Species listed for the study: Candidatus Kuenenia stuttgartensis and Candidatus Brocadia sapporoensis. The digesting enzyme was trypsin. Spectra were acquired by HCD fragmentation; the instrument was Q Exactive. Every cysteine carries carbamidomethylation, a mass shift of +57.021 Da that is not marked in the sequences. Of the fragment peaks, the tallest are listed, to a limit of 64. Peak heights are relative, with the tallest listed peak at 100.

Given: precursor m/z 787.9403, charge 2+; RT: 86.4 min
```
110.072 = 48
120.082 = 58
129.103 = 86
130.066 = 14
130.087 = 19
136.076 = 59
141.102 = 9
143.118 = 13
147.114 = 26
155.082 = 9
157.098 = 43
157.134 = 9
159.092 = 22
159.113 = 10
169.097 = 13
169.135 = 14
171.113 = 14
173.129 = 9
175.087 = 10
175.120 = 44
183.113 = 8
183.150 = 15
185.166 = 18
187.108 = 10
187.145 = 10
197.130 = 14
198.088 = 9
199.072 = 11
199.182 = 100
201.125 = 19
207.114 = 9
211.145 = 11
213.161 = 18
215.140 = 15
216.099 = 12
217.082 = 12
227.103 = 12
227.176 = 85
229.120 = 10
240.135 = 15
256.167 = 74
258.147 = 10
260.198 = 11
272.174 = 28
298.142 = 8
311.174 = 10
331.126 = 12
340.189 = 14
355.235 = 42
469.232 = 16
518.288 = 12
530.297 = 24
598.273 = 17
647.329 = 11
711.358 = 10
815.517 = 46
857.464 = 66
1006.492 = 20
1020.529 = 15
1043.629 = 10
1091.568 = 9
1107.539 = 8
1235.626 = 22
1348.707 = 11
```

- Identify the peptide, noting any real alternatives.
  {"ILIGSAYPLEEELK": 0.99}

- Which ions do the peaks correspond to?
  {"a2": 199.182, "y1-H2O": 129.103, "b2": 227.176, "y7": 857.464, "imm Y": 136.076, "y1": 147.114, "y11": 1235.626, "y1-NH3": 130.087, "PLEEE internal": 598.273, "PLEE internal": 469.232, "IGS-H2O internal": 240.135, "y8": 1020.529, "PLE internal": 340.189, "y4": 518.288, "GSA internal": 216.099, "y12": 1348.707, "y2": 260.198, "y5": 647.329, "PLEEEL internal": 711.358, "IGS internal": 258.147, "GSA-H2O internal": 198.088, "y9": 1091.568}

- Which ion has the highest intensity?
  The peak at m/z 199.182 comes from a2, that is, the first 2 residues (IL), charge 1+, minus CO.

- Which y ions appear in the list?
  y1, y2, y4, y5, y7, y8, y9, y11 and y12.